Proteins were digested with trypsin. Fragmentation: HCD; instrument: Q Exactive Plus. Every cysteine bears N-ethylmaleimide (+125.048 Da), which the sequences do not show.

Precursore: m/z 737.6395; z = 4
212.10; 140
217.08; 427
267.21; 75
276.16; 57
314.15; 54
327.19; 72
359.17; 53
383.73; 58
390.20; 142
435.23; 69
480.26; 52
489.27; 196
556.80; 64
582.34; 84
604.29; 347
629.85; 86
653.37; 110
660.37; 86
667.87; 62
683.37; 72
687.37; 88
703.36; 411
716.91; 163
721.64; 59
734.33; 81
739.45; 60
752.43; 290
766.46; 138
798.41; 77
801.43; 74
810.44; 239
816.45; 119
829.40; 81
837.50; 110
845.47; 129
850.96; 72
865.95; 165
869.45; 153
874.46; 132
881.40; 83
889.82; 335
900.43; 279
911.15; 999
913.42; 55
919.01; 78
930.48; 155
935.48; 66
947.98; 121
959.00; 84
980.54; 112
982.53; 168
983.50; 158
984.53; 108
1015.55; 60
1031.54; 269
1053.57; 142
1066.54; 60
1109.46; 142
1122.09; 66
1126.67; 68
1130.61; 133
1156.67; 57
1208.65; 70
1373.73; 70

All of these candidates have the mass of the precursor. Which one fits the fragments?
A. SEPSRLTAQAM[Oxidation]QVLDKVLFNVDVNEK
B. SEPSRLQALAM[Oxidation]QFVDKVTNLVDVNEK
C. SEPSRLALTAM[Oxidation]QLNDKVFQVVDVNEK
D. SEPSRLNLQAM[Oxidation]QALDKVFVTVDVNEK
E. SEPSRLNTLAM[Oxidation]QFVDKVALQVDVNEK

It is B, SEPSRLQALAM[Oxidation]QFVDKVTNLVDVNEK. b and y ions matched to peaks: 9 for A, 25 for B, 8 for C, 7 for D and 8 for E.

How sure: very likely
Annotated peaks: 911.15 = y24³⁺; 217.08 = b2; 703.36 = y6; 604.29 = y5; 1031.54 = y9; 810.44 = y14²⁺; 489.27 = y4; 982.53 = b9; 865.95 = y15-NH3²⁺; 983.50 = y17²⁺; 930.48 = y8; 869.45 = b8; 1053.57 = b10; 390.20 = y3; 1130.61 = y10; 874.46 = y15²⁺; 947.98 = y16²⁺; 816.45 = y7; 653.37 = PSRLQA internal; 687.37 = y12²⁺; 629.85 = y11²⁺; 582.34 = PSRLQ internal; 959.00 = b17²⁺; 798.41 = b7; 801.43 = y14-H2O²⁺; 1373.73 = y12; 435.23 = b8²⁺; 556.80 = y10-H2O²⁺; 1066.54 = b19²⁺; 721.64 = precursor-CH4SO⁴⁺; 276.16 = y2